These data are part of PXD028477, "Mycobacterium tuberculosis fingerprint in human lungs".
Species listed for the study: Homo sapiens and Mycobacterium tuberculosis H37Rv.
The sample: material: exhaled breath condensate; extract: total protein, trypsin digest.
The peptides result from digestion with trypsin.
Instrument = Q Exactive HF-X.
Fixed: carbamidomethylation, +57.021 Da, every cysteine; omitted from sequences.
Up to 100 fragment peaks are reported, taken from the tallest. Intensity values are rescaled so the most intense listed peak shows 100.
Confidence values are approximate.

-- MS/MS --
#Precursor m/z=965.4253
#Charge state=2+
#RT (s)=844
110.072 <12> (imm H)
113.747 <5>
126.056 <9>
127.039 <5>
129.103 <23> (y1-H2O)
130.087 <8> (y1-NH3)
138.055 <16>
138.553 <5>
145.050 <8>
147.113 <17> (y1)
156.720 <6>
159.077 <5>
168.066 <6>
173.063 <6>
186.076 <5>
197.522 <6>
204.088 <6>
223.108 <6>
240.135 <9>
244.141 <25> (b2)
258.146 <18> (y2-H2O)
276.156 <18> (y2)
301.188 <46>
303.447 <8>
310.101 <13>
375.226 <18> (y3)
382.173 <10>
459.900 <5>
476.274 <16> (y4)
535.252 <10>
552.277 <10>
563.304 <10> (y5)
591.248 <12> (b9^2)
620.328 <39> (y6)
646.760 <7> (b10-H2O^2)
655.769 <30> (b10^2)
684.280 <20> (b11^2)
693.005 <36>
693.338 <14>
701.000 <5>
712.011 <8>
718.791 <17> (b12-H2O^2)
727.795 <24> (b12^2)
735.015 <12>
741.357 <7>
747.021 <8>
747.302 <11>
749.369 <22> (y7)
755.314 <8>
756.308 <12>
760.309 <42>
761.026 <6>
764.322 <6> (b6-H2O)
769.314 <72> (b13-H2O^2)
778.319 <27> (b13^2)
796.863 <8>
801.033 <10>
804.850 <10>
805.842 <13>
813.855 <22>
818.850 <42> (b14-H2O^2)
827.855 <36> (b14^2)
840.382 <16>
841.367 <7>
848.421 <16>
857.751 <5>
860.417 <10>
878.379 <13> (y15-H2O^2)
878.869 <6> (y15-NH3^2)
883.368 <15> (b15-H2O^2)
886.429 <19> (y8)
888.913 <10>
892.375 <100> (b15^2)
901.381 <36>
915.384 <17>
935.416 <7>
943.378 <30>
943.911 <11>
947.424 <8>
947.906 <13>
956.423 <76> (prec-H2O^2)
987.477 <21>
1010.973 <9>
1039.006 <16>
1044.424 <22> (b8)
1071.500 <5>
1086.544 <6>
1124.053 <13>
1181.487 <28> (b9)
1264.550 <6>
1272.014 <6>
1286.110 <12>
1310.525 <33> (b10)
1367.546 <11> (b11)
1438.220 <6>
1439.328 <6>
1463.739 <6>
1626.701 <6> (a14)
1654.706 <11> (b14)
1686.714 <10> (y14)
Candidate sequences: {"RSYSCQVM(diox)HEGSTVEK": "85%"}
Elemental formula: C77H124N24O30S2; Calculated monoisotopic mass: 1928.8357 Da; Source protein: Immunoglobulin lambda-like polypeptide 1 (IGLL1, P15814); Taxon: Homo sapiens